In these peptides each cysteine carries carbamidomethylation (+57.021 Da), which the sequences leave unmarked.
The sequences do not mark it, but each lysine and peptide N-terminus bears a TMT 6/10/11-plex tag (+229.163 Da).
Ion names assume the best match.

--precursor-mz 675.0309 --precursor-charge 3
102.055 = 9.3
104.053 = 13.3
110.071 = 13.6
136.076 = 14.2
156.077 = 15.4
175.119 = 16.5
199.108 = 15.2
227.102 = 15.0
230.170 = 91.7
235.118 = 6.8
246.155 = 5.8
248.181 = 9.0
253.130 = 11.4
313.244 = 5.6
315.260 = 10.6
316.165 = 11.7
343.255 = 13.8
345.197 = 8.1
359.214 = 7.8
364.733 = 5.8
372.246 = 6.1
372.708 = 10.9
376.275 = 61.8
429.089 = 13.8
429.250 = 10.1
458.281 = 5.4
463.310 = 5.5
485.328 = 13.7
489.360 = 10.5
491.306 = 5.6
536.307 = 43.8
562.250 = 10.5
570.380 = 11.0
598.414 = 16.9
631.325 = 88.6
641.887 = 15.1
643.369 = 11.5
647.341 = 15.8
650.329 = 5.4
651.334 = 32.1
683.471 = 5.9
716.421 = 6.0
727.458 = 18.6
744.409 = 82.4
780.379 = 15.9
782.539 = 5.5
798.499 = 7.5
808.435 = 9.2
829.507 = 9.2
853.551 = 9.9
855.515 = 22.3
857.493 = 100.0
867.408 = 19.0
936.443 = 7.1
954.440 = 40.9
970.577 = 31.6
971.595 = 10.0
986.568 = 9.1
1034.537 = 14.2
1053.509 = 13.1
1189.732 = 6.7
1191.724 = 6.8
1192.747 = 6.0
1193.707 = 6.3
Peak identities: 376.28 is y1 +K | 536.31 is y2 +C | 651.33 is y3 +D | 780.38 is y4 +E | 867.41 is y5 +S | 954.44 is y6 +S | 1053.51 is y7 +V | 631.33 is b4 | 744.41 is b5 +L | 857.49 is b6 +L | 970.58 is b7 +L | 102.06 is imm. E | 230.17 is cleaved tag
Peptide: TGQDLLLVSSEDCK (prob. 99%)
Mods: only the fixed ones | Formula: C80[13C]8H149N19[15N]2O30S | Calculated monoisotopic mass: 2022.0709 Da | Precursor error: -0.0 ppm | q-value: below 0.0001

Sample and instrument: Sample source (organism): Rattus norvegicus. The sample: strain: INS-1E; material: cell lysate; medium: Krebs-Ringer bicarbonate HEPES buffer; multiplexed conditions: high glucose 16.7 mM and low glucose 2.5 mM at 5, 30 and 60 min. Protein cleavage by trypsin. Instrument = LTQ Orbitrap Elite.